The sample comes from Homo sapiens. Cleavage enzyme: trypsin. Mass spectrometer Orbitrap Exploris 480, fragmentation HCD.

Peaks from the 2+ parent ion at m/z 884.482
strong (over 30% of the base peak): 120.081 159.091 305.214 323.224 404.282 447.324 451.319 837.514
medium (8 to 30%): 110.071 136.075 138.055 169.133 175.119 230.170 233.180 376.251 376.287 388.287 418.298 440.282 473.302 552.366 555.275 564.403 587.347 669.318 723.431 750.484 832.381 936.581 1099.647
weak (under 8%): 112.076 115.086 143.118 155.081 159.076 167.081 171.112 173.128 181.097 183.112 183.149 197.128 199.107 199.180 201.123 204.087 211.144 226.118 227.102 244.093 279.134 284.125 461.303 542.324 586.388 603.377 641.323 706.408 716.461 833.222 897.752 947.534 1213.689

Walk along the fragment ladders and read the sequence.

The precursor appears at m/z 884.482 with charge 2+; its neutral mass is 1766.949 Da.

Series: y; read from: C-terminus; start: water plus a proton (19.018):
y1 451.319: +432.301 = K(+304.21)
y2 564.403: +113.084 = L/I
y3 750.484: +186.081 = W
y4 837.514: +87.030 = S
y5 936.581: +99.067 = V
y6 1099.647: +163.066 = Y
y7 1213.689: +114.042 = N
Interval from the last y ion to the full peptide (MH+): 554.27 = a gap that this step does not resolve

Take a proton (1.007) as the start and read the b series from the N-terminus:
b1 404.282: +403.275 = V with the terminal +304.21
b2 555.275: +150.993 = C(+47.98)
b3 669.318: +114.043 = N
b4 832.381: +163.063 = Y

The peptide assignment is [TMTpro]-VC[Trioxidation]NYVSWIK[TMTpro], for which the calculated mass is 1766.952 Da. Note that the steps do not separate L from I.

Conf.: 90%
Ion assignments: 451.319 (y1), 404.282 (b1), 305.214 (tag ion), 159.091 (imm W), 837.514 (y4), 564.403 (y2), 669.318 (b3), 136.075 (imm Y), 376.287 (a1), 750.484 (y3), 936.581 (y5), 555.275 (b2), 832.381 (b4), 1099.647 (y6), 1213.689 (y7), 641.323 (a3)